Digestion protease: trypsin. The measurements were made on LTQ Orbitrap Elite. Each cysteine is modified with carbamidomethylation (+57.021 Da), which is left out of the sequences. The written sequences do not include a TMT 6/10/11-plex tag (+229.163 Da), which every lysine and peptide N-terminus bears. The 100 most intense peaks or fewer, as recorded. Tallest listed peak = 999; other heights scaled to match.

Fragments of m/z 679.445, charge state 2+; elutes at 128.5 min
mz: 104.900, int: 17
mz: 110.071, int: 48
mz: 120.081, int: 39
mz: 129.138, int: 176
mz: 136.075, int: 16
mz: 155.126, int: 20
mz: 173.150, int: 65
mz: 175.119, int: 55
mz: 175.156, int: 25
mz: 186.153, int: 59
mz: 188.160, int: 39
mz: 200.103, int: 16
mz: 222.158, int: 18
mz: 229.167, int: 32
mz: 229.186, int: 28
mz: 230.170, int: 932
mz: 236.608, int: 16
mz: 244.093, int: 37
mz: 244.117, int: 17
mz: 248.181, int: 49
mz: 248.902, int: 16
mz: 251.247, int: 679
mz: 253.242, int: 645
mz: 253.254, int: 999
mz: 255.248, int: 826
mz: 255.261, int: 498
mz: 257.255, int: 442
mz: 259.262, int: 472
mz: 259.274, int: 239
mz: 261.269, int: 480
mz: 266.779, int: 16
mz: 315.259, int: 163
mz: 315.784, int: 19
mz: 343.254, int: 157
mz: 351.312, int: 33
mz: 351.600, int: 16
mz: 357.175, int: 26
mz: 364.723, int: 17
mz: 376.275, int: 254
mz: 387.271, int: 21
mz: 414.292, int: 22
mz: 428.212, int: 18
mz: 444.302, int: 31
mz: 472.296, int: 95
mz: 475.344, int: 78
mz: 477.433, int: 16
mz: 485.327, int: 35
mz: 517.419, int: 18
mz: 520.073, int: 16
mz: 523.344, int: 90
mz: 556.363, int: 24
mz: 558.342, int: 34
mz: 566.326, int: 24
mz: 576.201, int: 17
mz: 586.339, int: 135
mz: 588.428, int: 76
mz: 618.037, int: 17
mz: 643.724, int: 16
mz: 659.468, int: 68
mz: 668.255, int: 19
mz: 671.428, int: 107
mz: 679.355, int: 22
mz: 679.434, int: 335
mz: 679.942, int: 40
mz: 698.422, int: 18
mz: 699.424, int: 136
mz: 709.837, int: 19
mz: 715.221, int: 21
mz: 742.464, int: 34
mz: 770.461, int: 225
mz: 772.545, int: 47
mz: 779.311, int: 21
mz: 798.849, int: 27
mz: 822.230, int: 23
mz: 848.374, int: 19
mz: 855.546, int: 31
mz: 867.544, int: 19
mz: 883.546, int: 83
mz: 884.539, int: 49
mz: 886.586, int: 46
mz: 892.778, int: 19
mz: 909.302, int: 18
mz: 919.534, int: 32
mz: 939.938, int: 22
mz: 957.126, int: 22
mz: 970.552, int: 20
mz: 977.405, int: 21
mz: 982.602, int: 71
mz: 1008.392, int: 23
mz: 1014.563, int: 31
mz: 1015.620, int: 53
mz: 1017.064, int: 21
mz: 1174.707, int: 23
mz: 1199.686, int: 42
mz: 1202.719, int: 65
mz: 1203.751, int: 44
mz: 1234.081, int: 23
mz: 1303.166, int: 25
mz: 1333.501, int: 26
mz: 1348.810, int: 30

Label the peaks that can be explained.
129.138	reporter ion
230.170	intact tag
315.259	a1
343.254	b1
376.275	y1
444.302	a2
472.296	b2
475.344	y2
558.342	a3
586.339	b3
588.428	y3
659.468	y4
671.428	a4
699.424	b4
742.464	a5
770.461	b5
772.545	y5
855.546	a6
883.546	b6
886.586	y6

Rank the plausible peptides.
IENLALVK
Reliability: confident, 99%
Not ruled out: none

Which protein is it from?
Xaa-Pro aminopeptidase (MGAL_10B018740, A0A8B6CGA1), residues 533 to 540 (shared; other genes: 1).

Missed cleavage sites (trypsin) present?
Zero missed sites.